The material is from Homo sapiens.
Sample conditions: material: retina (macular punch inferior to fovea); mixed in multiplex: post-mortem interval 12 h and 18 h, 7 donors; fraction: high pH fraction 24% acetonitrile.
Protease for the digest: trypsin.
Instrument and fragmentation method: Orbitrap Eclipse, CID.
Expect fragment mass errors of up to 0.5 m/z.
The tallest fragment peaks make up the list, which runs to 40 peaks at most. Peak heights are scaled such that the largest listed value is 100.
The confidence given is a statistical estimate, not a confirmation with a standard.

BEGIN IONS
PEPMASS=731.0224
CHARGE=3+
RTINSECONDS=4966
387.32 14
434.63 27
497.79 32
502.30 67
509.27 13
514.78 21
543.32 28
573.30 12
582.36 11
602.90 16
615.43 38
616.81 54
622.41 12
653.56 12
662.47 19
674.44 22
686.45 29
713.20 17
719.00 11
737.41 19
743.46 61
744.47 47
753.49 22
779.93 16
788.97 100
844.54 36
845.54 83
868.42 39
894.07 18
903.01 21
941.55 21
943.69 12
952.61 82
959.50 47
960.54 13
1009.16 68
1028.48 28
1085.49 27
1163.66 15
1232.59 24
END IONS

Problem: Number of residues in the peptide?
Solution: Number of residues: 17.

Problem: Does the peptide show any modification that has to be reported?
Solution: Yes, the peptide bears a TMTpro tag on the N-terminus, oxidation on M2 and carbamidomethylation on C6.

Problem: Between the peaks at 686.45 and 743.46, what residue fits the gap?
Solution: Measured gap 57.01 versus residue mass 57.02: a match to glycine (G).

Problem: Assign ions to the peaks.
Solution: y3 (387.32), y4 (502.30), b2 (509.27), b6++ (514.78), b7++ (543.32), y11-H2O++ (573.30), y11++ (582.36), y5 (615.43), b8++ (616.81), b3 (622.41), y12-H2O++ (653.56), y12++ (662.47), b9++ (674.44), y6 (686.45), y13-H2O++ (719.00), b4 (737.41), y7 (743.46), b11++ (753.49), b12-H2O++ (779.93), b12++ (788.97), y8 (844.54), b13++ (845.54), b5 (868.42), b14-H2O++ (894.07), b14++ (903.01), y9-H2O (941.55), b15-H2O++ (943.69), b15++ (952.61), y9 (959.50), y9 iso1 (960.54), b16++ (1009.16), b6 (1028.48), b7 (1085.49), y11 (1163.66), b8 (1232.59)

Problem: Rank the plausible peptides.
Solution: (tmtpro)-GM(ox)LDMC(cam)GFDTGALDVIR [99%]

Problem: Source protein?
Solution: RNA-binding protein RO60 (RO60, P10155), residues 515 to 531.